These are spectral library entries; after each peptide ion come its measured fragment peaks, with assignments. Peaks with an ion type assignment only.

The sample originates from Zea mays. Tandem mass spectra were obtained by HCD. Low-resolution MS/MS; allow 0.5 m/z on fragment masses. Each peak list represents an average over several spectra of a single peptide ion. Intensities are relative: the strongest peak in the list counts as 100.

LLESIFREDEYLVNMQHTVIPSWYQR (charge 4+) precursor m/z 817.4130
199.22	59	a2
227.18	20	b2
418.73	12	y6^2+
652.46	19	y4
739.44	19	y5
830.60	12	y13^2+
836.49	100	y6
837.48	43	y6 iso1
880.18	16	y14^2+
904.65	14	y21^3+
949.56	28	y7
950.61	14	y7 iso1
971.44	32	y23^3+
1014.32	44	y24^3+
1048.67	26	y8
1052.06	19	y25^3+
1101.23	14	b18-18^2+
1110.30	13	b18^2+
1149.62	36	y9
1150.71	30	y9 iso1
1232.69	13	b10
1286.77	20	y10
Reliability: 99%

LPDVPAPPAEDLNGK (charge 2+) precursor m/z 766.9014
183.11	9	a2
211.24	8	b2
326.22	68	b3
397.32	58	a4
425.33	29	b4
426.33	6	b4 iso1
470.95	48	y9^2+
546.35	6	y5
593.44	6	b6
675.40	7	y6
843.59	14	y8
844.52	7	y8 iso1
922.59	11	y9-18
923.54	14	y9-17
924.54	8	y9-17 iso1
940.56	100	y9
941.56	52	y9 iso1
1011.58	10	y10
1012.61	7	y10 iso1
1091.67	8	y11-17
1108.62	82	y11
1109.62	52	y11 iso1
Reliability: 99%

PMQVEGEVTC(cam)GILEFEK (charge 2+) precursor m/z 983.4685
147.12	25	y1
201.11	58	a2
229.13	78	b2
357.22	100	b3
358.21	27	b3 iso1
405.25	21	y3-18
423.31	32	y3
456.25	29	b4
552.36	24	y4
585.37	22	b5
665.47	29	y5
771.41	20	b7
995.59	23	y8
1096.60	47	y9
1097.56	40	y9 iso1
1195.69	37	y10
1196.64	28	y10 iso1
1381.75	38	y12
1382.78	41	y12 iso1
1510.80	32	y13
1511.84	32	y13 iso1
1609.84	18	y14
Reliability: 99%

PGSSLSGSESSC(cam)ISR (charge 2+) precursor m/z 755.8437
155.14	24	b2
175.14	11	y1
214.20	9	a3
224.14	9	b3-18
242.15	24	b3
262.18	10	y2
311.22	21	b4-18
329.21	17	b4
414.34	22	a5
424.28	13	b5-18
622.38	8	y5
709.43	25	y6
710.47	11	y6 iso1
747.18	26	precursor-18^2+
838.48	13	y7
925.48	16	y8
926.58	10	y8 iso1
982.54	53	y9
983.53	33	y9 iso1
1052.54	8	y10-17
1069.57	100	y10
1070.57	63	y10 iso1
1182.64	21	y11
1183.64	13	y11 iso1
1269.66	16	y12
1270.71	9	y12 iso1
1356.75	9	y13
1357.73	9	y13 iso1
1413.74	13	y14
1414.78	10	y14 iso1
Reliability: 99%